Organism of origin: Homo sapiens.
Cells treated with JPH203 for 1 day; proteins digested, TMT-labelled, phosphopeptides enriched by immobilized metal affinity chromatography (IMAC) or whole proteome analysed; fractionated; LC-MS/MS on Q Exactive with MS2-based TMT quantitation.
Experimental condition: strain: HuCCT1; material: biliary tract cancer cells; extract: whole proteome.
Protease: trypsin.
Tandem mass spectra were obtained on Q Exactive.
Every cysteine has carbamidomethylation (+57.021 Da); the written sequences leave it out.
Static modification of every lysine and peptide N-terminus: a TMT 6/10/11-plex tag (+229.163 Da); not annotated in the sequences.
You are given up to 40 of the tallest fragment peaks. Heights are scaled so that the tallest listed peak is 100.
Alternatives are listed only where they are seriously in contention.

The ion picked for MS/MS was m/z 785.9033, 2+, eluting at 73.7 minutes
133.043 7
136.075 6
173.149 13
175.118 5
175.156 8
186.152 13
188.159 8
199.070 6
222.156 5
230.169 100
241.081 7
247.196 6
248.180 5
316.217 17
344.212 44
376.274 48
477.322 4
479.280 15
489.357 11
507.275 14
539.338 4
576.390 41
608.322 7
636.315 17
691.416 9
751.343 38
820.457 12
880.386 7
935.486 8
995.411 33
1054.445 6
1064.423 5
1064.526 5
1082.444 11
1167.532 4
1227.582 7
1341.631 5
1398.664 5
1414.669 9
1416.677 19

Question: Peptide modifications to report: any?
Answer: Modifications to report: none.

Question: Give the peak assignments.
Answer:
376.274 → y1+
489.357 → y2+
576.390 → y3+
691.416 → y4+
820.457 → y5+
935.486 → y6+
1064.526 → y7+
1227.582 → y8+
344.212 → b1+
507.275 → b2+
636.315 → b3+
751.343 → b4+
880.386 → b5+
995.411 → b6+
1082.444 → b7+
1064.423 → b7-H2O+
316.217 → a1+
479.280 → a2+
608.322 → a3+
1054.445 → a7+
136.075 → imm(Y)
230.169 → cleaved tag

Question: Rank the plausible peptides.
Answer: NYEDEDSLK (confidence 0.99)

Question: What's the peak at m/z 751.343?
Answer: m/z 751.343: b4+, the first 4 residues (NYED), charge 1+.